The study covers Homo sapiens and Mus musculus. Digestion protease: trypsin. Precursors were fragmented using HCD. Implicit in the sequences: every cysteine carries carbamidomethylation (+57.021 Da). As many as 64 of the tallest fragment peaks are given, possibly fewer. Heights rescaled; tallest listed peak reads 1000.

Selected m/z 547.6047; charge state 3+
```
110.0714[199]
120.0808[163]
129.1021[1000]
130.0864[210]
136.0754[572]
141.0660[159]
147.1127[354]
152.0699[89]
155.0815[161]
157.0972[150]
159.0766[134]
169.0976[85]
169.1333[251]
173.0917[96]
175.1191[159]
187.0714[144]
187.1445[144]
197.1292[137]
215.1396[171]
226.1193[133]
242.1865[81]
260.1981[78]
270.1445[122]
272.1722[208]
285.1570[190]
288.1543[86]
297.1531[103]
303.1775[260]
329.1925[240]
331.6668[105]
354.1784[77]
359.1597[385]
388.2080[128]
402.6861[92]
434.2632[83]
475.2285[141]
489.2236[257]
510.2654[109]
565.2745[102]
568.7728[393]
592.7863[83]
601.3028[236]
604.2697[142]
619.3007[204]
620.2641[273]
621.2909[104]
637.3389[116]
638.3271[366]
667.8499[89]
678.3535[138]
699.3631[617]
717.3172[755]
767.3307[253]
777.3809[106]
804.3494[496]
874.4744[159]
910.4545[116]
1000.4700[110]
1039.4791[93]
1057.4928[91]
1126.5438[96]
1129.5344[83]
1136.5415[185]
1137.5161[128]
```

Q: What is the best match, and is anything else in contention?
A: SGYTRIPVYEGDQR
P(correct): 99%

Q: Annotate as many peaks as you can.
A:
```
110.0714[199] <n/a>
120.0808[163] <n/a>
129.1021[1000] <n/a>
130.0864[210] <n/a>
136.0754[572] <immonium Y>
141.0660[159] <n/a>
147.1127[354] <n/a>
152.0699[89] <n/a>
155.0815[161] <n/a>
157.0972[150] <n/a>
159.0766[134] <n/a>
169.0976[85] <n/a>
169.1333[251] <n/a>
173.0917[96] <n/a>
175.1191[159] <y1+>
187.0714[144] <n/a>
187.1445[144] <n/a>
197.1292[137] <n/a>
215.1396[171] <n/a>
226.1193[133] <n/a>
242.1865[81] <n/a>
260.1981[78] <n/a>
270.1445[122] <n/a>
272.1722[208] <n/a>
285.1570[190] <n/a>
288.1543[86] <n/a>
297.1531[103] <n/a>
303.1775[260] <y2+>
329.1925[240] <n/a>
331.6668[105] <n/a>
354.1784[77] <n/a>
359.1597[385] <n/a>
388.2080[128] <b7++>
402.6861[92] <n/a>
434.2632[83] <n/a>
475.2285[141] <y4+>
489.2236[257] <n/a>
510.2654[109] <b9-H2O++>
565.2745[102] <b5+>
568.7728[393] <n/a>
592.7863[83] <n/a>
601.3028[236] <n/a>
604.2697[142] <y5+>
619.3007[204] <n/a>
620.2641[273] <n/a>
621.2909[104] <n/a>
637.3389[116] <n/a>
638.3271[366] <n/a>
667.8499[89] <n/a>
678.3535[138] <b6+>
699.3631[617] <n/a>
717.3172[755] <n/a>
767.3307[253] <y6+>
777.3809[106] <y13++>
804.3494[496] <n/a>
874.4744[159] <b8+>
910.4545[116] <n/a>
1000.4700[110] <n/a>
1039.4791[93] <n/a>
1057.4928[91] <n/a>
1126.5438[96] <n/a>
1129.5344[83] <n/a>
1136.5415[185] <n/a>
1137.5161[128] <n/a>
```

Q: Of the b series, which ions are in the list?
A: b5, b6, b7 and b8.

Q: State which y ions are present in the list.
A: y1, y2, y4, y5, y6 and y13.

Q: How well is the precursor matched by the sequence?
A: We calculate m/z 547.6058, so the error is -1.9 ppm.

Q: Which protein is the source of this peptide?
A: Metal transporter CNNM1 (CNNM1, Q9NRU3, Homo sapiens), residues 459 to 472; number of other genes with the same peptide: 1.